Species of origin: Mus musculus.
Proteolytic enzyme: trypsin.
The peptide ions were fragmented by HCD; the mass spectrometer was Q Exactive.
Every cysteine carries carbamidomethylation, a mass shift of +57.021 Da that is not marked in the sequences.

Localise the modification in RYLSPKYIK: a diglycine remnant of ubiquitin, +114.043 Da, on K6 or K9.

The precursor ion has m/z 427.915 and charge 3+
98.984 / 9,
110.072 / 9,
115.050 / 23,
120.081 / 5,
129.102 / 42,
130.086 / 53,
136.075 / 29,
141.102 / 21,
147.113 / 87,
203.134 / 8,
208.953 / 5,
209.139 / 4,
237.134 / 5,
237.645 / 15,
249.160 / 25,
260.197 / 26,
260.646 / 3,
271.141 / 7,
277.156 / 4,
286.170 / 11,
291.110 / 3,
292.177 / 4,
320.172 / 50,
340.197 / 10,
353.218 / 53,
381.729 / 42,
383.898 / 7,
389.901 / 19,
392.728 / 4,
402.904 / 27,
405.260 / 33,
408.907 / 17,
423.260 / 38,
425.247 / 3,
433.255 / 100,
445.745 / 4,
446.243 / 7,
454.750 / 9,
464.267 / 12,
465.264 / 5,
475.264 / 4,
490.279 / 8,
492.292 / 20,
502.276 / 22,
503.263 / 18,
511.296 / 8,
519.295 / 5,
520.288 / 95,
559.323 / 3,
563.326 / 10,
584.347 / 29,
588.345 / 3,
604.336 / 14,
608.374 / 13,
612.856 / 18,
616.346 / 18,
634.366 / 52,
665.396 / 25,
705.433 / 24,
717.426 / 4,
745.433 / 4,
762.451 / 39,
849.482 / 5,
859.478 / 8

When tested against y1+ at 147.113, y2+ at 260.197 and y3+ at 423.260, the placement at K6 holds and the placement at K9 does not. It is on K6, making the peptide RYLSPK[GG]YIK.

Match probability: 99%
Peak annotations: y1-H2O+ at 129.102, y1-NH3+ at 130.086, imm(Y) at 136.075, y1+ at 147.113, int(YL-CO) at 249.160, y2+ at 260.197, b4++ at 260.646, int(YL) at 277.156, a2+ at 292.177, b2+ at 320.172, int(PK[GG]) at 340.197, y5++ at 381.729, a3+ at 405.260, y3+ at 423.260, y6++ at 425.247, b3+ at 433.255, a4+ at 492.292, b4-H2O+ at 502.276, b4-NH3+ at 503.263, int(K[GG]YI) at 519.295, b4+ at 520.288, int(PK[GG]YI) at 616.346, y4+ at 665.396, y5+ at 762.451, y6+ at 849.482, b6+ at 859.478